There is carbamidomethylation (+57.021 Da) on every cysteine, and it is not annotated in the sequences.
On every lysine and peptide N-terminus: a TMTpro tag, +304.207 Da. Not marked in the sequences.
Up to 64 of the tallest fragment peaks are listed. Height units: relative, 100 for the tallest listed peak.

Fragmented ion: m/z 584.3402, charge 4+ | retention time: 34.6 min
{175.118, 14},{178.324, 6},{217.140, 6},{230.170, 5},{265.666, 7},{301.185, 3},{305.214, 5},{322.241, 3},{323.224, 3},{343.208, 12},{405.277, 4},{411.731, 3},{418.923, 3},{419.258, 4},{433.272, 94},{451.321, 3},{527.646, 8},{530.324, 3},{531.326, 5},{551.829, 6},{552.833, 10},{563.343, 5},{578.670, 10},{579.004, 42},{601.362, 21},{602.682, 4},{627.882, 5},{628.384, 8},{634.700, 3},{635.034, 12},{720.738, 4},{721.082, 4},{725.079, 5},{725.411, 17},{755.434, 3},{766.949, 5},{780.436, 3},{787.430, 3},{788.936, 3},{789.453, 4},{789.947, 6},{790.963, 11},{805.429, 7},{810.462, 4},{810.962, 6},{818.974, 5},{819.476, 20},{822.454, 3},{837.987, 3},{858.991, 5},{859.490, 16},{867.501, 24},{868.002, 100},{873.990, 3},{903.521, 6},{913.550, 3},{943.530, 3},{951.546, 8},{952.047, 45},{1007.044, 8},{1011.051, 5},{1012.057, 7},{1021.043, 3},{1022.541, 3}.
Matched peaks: 175.118 = y1; 305.214 = intact tag; 343.208 = y3; 405.277 = a1; 411.731 = y7++; 418.923 = y8+++; 419.258 = y8+++ isotope; 433.272 = b1; 530.324 = b2; 578.670 = y13+++; 601.362 = b3; 627.882 = y8++; 634.700 = y15+++; 755.434 = b5; 805.429 = y7-NH3; 810.462 = y12-NH3++; 810.962 = y12-NH3++ isotope; 818.974 = y12++; 822.454 = y7; 858.991 = y13-NH3++; 867.501 = y13++
Peptide call: QPAPGPVEKPPREPAR (near certain, 99%)
PTMs: only the fixed ones
Formula: C92[13C]14H174N26[15N]4O28
Backbone bonds with an ion: 9 of 15
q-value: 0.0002
Protein's organism: Homo sapiens
Order not fixed by the main ion series: P6-E8, P10-E13, P14-A15

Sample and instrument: The origin of the sample is Homo sapiens. Cells lysed in SDC/SLS phase-transfer buffer, reduced, alkylated, Lys-C/trypsin digested, TMTpro 18-plex labelled, pooled, high-pH reversed-phase fractionated into 8 fractions; nano-LC C18 50 min gradient, Orbitrap Fusion Lumos DDA HCD MS2. Sample conditions: strain: SK-N-BE(2)C; material: cells; medium: DMEM with 10% fetal bovine serum; mixed conditions: Regorafenib vs DMSO vehicle, DHODH shRNA knockdown vs LacZ control; fraction: fraction 7. Digested with trypsin. Instrument used: Orbitrap Fusion Lumos. Fragmentation used: HCD.